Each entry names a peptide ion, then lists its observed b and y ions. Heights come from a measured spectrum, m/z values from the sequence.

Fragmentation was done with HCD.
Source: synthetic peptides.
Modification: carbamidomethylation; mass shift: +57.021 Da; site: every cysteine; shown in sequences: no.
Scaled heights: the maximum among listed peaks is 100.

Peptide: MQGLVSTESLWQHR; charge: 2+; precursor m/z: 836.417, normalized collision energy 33
1) 175.119 | 18 = y1
2) 260.106 | 35 = b2
3) 312.178 | 14 = y2
4) 317.128 | 62 = b3
5) 430.212 | 18 = b4
6) 440.236 | 13 = y3
7) 528.765 | 2 = y8++
8) 529.280 | 4 = b5
9) 572.281 | 3 = y9++
10) 621.815 | 3 = y10++
11) 626.316 | 18 = y4
12) 678.357 | 3 = y11++
13) 706.868 | 8 = y12++
14) 717.360 | 2 = b7
15) 739.400 | 6 = y5
16) 770.897 | 2 = y13++
17) 826.432 | 21 = y6
18) 955.474 | 18 = y7
19) 1056.522 | 26 = y8
20) 1143.554 | 100 = y9
21) 1242.623 | 53 = y10
22) 1355.707 | 6 = y11
23) 1412.728 | 38 = y12
24) 1540.787 | 2 = y13

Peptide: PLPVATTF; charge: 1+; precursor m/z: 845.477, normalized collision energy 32
1) 211.144 | 63 = b2
2) 267.134 | 23 = y2
3) 308.197 | 37 = b3
4) 368.182 | 5 = y3
5) 407.265 | 39 = b4
6) 439.219 | 6 = y4
7) 478.302 | 40 = b5
8) 579.350 | 16 = b6
9) 635.340 | 100 = y6
10) 680.398 | 7 = b7
11) 748.424 | 8 = y7

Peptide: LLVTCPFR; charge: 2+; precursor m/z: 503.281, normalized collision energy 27
1) 175.119 | 2 = y1
2) 227.175 | 54 = b2
3) 290.139 | 2 = y4++
4) 326.244 | 5 = b3
5) 340.663 | 3 = y5++
6) 390.197 | 6 = y6++
7) 419.240 | 11 = y3
8) 427.292 | 2 = b4
9) 446.739 | 2 = y7++
10) 579.271 | 15 = y4
11) 680.318 | 50 = y5
12) 779.387 | 100 = y6
13) 892.471 | 11 = y7

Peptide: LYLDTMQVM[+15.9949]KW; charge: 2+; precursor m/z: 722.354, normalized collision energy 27
1) 205.097 | 10 = y1
2) 277.155 | 100 = b2
3) 333.192 | 26 = y2
4) 390.239 | 12 = b3
5) 470.225 | 2 = y7++
6) 480.228 | 27 = y3
7) 505.266 | 12 = b4
8) 579.296 | 19 = y4
9) 584.280 | 14 = y9++
10) 606.313 | 6 = b5
11) 620.309 | 2 = b10++
12) 665.812 | 10 = y10++
13) 707.354 | 19 = y5
14) 737.354 | 4 = b6
15) 838.395 | 18 = y6
16) 865.412 | 6 = b7
17) 939.443 | 29 = y7
18) 964.481 | 12 = b8
19) 1054.470 | 65 = y8
20) 1111.516 | 7 = b9
21) 1167.554 | 87 = y9
22) 1239.611 | 3 = b10
23) 1330.617 | 11 = y10

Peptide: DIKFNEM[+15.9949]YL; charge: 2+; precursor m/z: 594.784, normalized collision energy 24
1) 132.102 | 30 = y1
2) 229.118 | 24 = b2
3) 295.165 | 100 = y2
4) 357.213 | 6 = b3
5) 374.187 | 6 = b6++
6) 442.201 | 14 = y3
7) 447.705 | 74 = b7++
8) 504.282 | 8 = b4
9) 529.237 | 14 = b8++
10) 571.243 | 5 = y4
11) 618.325 | 14 = b5
12) 685.286 | 3 = y5
13) 747.367 | 24 = b6
14) 832.355 | 8 = y6
15) 894.403 | 100 = b7
16) 960.450 | 43 = y7
17) 1057.466 | 32 = b8

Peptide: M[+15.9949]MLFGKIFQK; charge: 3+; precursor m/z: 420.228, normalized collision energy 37
1) 147.113 | 67 = y1
2) 275.171 | 37 = y2
3) 279.083 | 72 = b2
4) 360.724 | 7 = y6++
5) 392.167 | 26 = b3
6) 422.240 | 100 = y3
7) 434.258 | 16 = y7++
8) 490.800 | 4 = y8++
9) 535.324 | 42 = y4
10) 663.419 | 8 = y5
11) 720.440 | 46 = y6
12) 867.509 | 34 = y7

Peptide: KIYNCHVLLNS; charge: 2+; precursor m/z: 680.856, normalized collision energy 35
1) 106.050 | 4 = y1
2) 220.093 | 30 = y2
3) 242.186 | 7 = b2
4) 333.177 | 6 = y3
5) 405.250 | 3 = b3
6) 408.695 | 100 = b6++
7) 458.229 | 67 = b7++
8) 514.771 | 31 = b8++
9) 519.293 | 2 = b4
10) 571.313 | 6 = b9++
11) 628.334 | 3 = b10++
12) 679.323 | 8 = b5
13) 682.388 | 2 = y6
14) 816.382 | 44 = b6
15) 915.451 | 15 = b7
16) 1028.535 | 9 = b8
17) 1119.525 | 3 = y9
18) 1141.619 | 3 = b9
19) 1232.609 | 2 = y10

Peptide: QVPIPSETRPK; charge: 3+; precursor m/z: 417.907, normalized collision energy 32
1) 147.113 | 3 = y1
2) 228.134 | 11 = b2
3) 244.166 | 5 = y2
4) 251.161 | 3 = y4++
5) 325.187 | 1 = b3
6) 359.198 | 3 = y6++
7) 400.267 | 2 = y3
8) 407.725 | 95 = y7++
9) 438.271 | 2 = b4
10) 464.267 | 3 = y8++
11) 501.314 | 28 = y4
12) 630.357 | 25 = y5
13) 717.389 | 57 = y6
14) 814.442 | 100 = y7
15) 927.526 | 1 = y8

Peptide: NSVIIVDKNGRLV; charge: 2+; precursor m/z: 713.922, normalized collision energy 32
1) 202.082 | 34 = b2
2) 301.151 | 100 = b3
3) 414.235 | 49 = b4
4) 444.293 | 6 = y4
5) 507.309 | 18 = y9++
6) 527.319 | 19 = b5
7) 558.336 | 10 = y5
8) 563.851 | 19 = y10++
9) 613.385 | 18 = y11++
10) 686.431 | 41 = y6
11) 801.458 | 51 = y7
12) 900.526 | 87 = y8
13) 1013.610 | 80 = y9
14) 1126.694 | 63 = y10
15) 1225.763 | 9 = y11

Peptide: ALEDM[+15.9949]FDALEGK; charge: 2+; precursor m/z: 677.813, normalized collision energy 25
1) 147.113 | 5 = y1
2) 185.128 | 100 = b2
3) 204.134 | 67 = y2
4) 314.171 | 19 = b3
5) 333.177 | 44 = y3
6) 429.198 | 12 = b4
7) 446.261 | 22 = y4
8) 463.718 | 6 = y8++
9) 517.298 | 24 = y5
10) 521.232 | 6 = y9++
11) 576.233 | 9 = b5
12) 585.753 | 39 = y10++
13) 632.325 | 36 = y6
14) 642.295 | 34 = y11++
15) 723.302 | 5 = b6
16) 779.393 | 41 = y7
17) 838.329 | 10 = b7
18) 909.366 | 7 = b8
19) 926.429 | 24 = y8
20) 1022.450 | 7 = b9
21) 1041.456 | 72 = y9
22) 1151.493 | 9 = b10
23) 1170.498 | 76 = y10

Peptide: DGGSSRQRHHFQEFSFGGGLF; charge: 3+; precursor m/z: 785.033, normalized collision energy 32
1) 166.086 | 49 = y1
2) 279.170 | 12 = y2
3) 422.705 | 2 = b8++
4) 559.764 | 6 = b10++
5) 633.298 | 4 = b11++
6) 697.327 | 5 = b12++
7) 761.848 | 17 = b13++
8) 835.383 | 11 = b14++
9) 844.402 | 3 = b8
10) 878.899 | 19 = b15++
11) 952.433 | 11 = b16++
12) 980.943 | 17 = b17++
13) 981.461 | 11 = b9
14) 1009.454 | 11 = b18++
15) 1037.965 | 100 = b19++
16) 1094.507 | 11 = b20++

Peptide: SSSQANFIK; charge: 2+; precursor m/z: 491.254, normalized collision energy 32
1) 147.113 | 58 = y1
2) 175.071 | 56 = b2
3) 260.197 | 22 = y2
4) 261.158 | 3 = y4++
5) 360.706 | 4 = y6++
6) 404.222 | 7 = y7++
7) 407.265 | 16 = y3
8) 521.308 | 28 = y4
9) 592.345 | 100 = y5
10) 720.404 | 38 = y6
11) 722.310 | 4 = b7
12) 807.436 | 89 = y7
13) 894.468 | 8 = y8